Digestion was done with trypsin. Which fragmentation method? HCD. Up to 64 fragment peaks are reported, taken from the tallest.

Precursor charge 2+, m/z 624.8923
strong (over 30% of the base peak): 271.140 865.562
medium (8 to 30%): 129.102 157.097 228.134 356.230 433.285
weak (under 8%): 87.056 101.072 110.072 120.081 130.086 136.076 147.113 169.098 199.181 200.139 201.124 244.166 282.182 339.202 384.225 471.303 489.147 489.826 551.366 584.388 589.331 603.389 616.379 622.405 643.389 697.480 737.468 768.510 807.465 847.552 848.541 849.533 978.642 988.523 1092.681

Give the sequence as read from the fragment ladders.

A neutral mass of 1247.770 Da follows from the precursor at m/z 624.8923 with charge 2+.

y ions read from the C-terminal end; the starting point is water plus a proton (19.018):
y1 147.113: +128.095 = K
y2 244.166: +97.053 = P
y4 471.303: +227.137 = a gap consistent with A + R, or L/I + N, or Q + V
y5 584.388: +113.085 = L/I
y7 768.510: +184.122 = a gap consistent with A + L/I
y8 865.562: +97.052 = P
y9 978.642: +113.080 = L/I
y10 1092.681: +114.039 = N
End of the y ladder to MH+: 156.10 = a gap consistent with R, or G + V

b series, read from the N-terminus, starting from a proton (1.007):
b ion 157.097: +156.090 = a gap consistent with R, or G + V
b ion 271.140: +114.043 = N
b ion 384.225: +113.085 = L/I

Sequence with mass gaps: <156.090>NLP<184.122>L<227.137>PK. L is written for L/I.

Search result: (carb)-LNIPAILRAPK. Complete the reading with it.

(carb)-L accounts for the 156.090 gap (calc. 156.090).
AI accounts for the 184.122 gap (calc. 184.121).
RA accounts for the 227.137 gap (calc. 227.138).
Its calculated mass is 1247.771 Da, and the precursor gives 1247.770.

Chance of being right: 99%
Peak annotations:
immonium N	87.056
a1	129.102
y1-NH3	130.086
y1	147.113
b1	157.097
int PA	169.098
int NI-CO	200.139
int NI	228.134
y2	244.166
b2	271.140
int IPA	282.182
a3	356.230
b3	384.225
y8²⁺	433.285
y4	471.303
y9²⁺	489.826
int PAILR	551.366
y5	584.388
precursor-NH3²⁺	616.379
int PAILRA	622.405
y7	768.510
y8-NH3	848.541
y8	865.562
y9	978.642
y10	1092.681